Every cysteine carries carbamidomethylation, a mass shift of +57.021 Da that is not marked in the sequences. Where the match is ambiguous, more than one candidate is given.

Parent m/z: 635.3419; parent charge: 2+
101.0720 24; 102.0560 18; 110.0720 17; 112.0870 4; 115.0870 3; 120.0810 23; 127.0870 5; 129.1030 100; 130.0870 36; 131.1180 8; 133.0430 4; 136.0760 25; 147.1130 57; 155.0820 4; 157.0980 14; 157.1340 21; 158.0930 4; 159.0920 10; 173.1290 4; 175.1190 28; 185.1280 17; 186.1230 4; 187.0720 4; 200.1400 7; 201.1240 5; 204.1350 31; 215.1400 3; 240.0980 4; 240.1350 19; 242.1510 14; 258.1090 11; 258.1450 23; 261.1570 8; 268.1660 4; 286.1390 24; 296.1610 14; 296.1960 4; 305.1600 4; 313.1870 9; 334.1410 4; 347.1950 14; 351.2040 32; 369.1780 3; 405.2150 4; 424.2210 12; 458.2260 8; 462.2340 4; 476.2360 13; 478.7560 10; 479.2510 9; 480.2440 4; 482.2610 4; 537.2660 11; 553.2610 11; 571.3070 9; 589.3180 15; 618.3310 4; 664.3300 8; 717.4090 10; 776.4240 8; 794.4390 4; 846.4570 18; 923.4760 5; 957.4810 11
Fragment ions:
mz,ion
101.0720,imm(Q)
102.0560,imm(E)
129.1030,y1-H2O+
130.0870,y1-NH3+
147.1130,y1+
155.0820,a2+
258.1450,y2-H2O+
268.1660,a3+
296.1610,b3+
313.1870,internal ALQ
347.1950,y3+
424.2210,b4+
458.2260,y4-H2O+
476.2360,y4+
478.7560,y8-H2O++
479.2510,y8-NH3++
553.2610,b5+
571.3070,y5-H2O+
589.3180,y5+
664.3300,b6-NH3+
717.4090,y6+
776.4240,b7-H2O+
794.4390,b7+
846.4570,y7+
923.4760,b8+
957.4810,y8-NH3+
Plausible peptides:
#1 [Gln->pyro-Glu]-QALQEKLEAEK, probability 90%
PTMs: cyclisation to pyroglutamate on the N-terminus
Calculated monoisotopic mass: 1268.6612 Da
Mass error: +6.3 ppm
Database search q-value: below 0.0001
Protein's organism: Neurospora crassa
Neutral mass: 1268.669 Da

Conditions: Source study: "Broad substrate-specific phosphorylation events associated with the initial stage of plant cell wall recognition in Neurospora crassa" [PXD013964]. Taxonomy: Neurospora crassa. Sample details: strain: FGSC 2489; genotype: wild type; medium: Vogel's salts, pre-grown on 2% sucrose; treatment: D-galacturonic acid + L-rhamnose; dose: 1 mM each; time: 2 minute. Protein digestion was performed with trypsin. Instrument | Q Exactive.